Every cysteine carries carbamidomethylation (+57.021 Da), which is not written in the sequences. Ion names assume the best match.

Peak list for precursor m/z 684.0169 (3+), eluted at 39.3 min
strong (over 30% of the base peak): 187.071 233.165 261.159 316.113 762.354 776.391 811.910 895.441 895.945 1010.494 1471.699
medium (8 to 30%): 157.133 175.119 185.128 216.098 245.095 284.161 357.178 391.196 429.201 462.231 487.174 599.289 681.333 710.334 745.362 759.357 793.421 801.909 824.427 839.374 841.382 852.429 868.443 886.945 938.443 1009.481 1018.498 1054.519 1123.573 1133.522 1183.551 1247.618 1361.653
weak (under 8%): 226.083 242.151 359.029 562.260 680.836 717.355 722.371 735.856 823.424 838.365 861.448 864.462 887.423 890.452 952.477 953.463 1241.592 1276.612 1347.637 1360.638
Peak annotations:
y1+	175.119
y3+	391.196
y4+	462.231
y5+	599.289
y6+	762.354
y7+	890.452
y8+	1018.498
y9+	1133.522
y11+	1360.638
y11++	680.836
y15++	895.441
b2+	261.159
y12-NH3+	1471.699
y12-H2O++	735.856
y15-NH3++	886.945
a2+	233.165
int(LDQ)	357.178
Match: FLSTIQNLDQKYHATDR
Match confidence: firm
Not ruled out: none
Modifications: none
Calculated mass: 2049.0280 Da
Error: +0.4 ppm

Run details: Organism(s): Sordaria macrospora. Sample conditions: strain: R19027 (wild type); genotype: wild type; genome: PRJNA391581; material: mycelium; time: 7 days; medium: BMM liquid medium; method: trypsin digestion, pH 8. Enzyme used for proteolysis: trypsin.